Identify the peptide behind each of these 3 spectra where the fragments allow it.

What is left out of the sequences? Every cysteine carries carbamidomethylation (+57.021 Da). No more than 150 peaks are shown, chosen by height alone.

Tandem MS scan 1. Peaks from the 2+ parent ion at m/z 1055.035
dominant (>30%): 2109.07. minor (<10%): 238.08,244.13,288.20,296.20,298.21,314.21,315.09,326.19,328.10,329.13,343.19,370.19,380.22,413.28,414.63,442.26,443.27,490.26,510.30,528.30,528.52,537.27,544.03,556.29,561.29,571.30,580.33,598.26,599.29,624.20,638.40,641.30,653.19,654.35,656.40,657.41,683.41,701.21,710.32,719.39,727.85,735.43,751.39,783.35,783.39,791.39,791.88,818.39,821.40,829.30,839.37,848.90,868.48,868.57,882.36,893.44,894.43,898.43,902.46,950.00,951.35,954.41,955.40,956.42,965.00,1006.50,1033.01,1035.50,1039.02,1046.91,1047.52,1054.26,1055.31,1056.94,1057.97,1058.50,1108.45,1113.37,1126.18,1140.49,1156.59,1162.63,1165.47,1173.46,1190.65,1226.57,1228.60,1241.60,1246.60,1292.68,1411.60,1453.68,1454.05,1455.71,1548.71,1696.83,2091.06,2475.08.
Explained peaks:
- 288.20: y2+
- 296.20: b3-H2O+
- 314.21: b3+
- 329.13: PCA internal
- 413.28: b4+
- 442.26: VVDK internal
- 490.26: y4+
- 510.30: b5-H2O+
- 528.30: b5+
- 561.29: y5+
- 638.40: b6-H2O+
- 656.40: b6+
- 735.43: b7-H2O+
- 791.39: y15++
- 818.39: y7+
- 848.90: y16++
- 868.48: b8+
- 898.43: y17++
- 1190.65: b12+
- 1241.60: y12+
- 1453.68: y14+
- 2109.07: precursor+
Top candidate: LTVVDKPDPPAGTPCASDIR [0.90]
Elemental formula: C90H149N25O31S | Bond coverage: 10 of 19 | Protein: Myosin light chain kinase, smooth muscle (MYLK, Q15746)

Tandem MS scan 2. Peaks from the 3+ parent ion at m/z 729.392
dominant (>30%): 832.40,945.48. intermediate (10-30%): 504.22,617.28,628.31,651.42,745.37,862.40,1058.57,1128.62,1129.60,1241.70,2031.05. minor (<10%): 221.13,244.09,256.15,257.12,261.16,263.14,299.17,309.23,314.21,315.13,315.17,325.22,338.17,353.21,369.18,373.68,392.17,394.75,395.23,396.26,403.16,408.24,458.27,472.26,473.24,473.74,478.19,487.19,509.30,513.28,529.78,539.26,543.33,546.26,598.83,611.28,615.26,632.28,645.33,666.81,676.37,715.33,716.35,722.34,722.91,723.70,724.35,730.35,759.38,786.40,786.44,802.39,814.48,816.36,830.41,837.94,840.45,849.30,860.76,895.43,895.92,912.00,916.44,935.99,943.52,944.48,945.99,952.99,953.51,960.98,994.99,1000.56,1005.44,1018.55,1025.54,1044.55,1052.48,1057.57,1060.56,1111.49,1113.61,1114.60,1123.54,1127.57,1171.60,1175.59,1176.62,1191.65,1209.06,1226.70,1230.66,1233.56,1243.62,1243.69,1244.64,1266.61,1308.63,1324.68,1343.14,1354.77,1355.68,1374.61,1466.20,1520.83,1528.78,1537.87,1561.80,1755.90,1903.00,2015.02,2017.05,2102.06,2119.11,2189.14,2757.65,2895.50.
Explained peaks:
- 257.12: QQ internal
- 263.14: VY internal
- 314.21: LIS internal
- 396.26: b4+
- 472.26: b9++
- 473.24: y8++
- 487.19: y4-NH3+
- 504.22: y4+
- 529.78: y9++
- 615.26: y5-NH3+
- 632.28: y5+
- 651.42: b7+
- 745.37: y6+
- 759.38: y13-H2O++
- 814.48: b8+
- 832.40: y7+
- 935.99: y17-NH3++
- 943.52: b9+
- 944.48: y17++
- 945.48: y8+
- 1000.56: b10+
- 1058.57: y9+
- 1128.62: b11+
- 1241.70: b12+
- 1354.77: b13+
- 1355.68: y12-NH3+
- 1537.87: b15-NH3+
- 2031.05: b19+
Top candidate: GLKPGVVYEGQLISIQQYGH [0.99]
Elemental formula: C100H156N26O29 | Bond coverage: 13 of 19 | Protein: Fibronectin (FN1, P02751)

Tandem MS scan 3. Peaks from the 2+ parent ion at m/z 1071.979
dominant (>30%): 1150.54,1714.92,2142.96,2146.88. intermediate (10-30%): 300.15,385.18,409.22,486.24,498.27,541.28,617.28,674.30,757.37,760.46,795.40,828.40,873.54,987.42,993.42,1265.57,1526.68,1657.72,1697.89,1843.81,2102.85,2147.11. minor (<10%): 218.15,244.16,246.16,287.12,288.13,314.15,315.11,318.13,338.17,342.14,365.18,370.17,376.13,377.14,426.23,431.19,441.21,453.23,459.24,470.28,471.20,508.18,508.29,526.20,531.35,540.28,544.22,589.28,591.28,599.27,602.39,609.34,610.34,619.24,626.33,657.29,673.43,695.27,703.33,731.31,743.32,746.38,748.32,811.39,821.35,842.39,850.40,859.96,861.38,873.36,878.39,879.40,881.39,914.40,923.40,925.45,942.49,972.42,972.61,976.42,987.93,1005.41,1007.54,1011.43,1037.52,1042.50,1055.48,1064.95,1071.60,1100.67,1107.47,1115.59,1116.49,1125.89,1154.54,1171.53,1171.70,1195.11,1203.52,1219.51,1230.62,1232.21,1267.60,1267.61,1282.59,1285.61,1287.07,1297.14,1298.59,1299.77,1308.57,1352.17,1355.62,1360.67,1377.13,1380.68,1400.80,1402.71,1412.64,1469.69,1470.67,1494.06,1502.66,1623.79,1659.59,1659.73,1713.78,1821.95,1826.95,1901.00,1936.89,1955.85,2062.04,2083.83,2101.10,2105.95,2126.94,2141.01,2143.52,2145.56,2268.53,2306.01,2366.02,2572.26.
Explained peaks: none
Top candidate: no confident match

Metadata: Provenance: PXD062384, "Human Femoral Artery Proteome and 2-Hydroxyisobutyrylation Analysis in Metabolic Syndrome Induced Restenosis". Sample organism: Homo sapiens. enzyme=trypsin. MS/MS acquired on timsTOF Pro. Where isotope peaks gave a fragment's charge, it was converted to its singly charged m/z.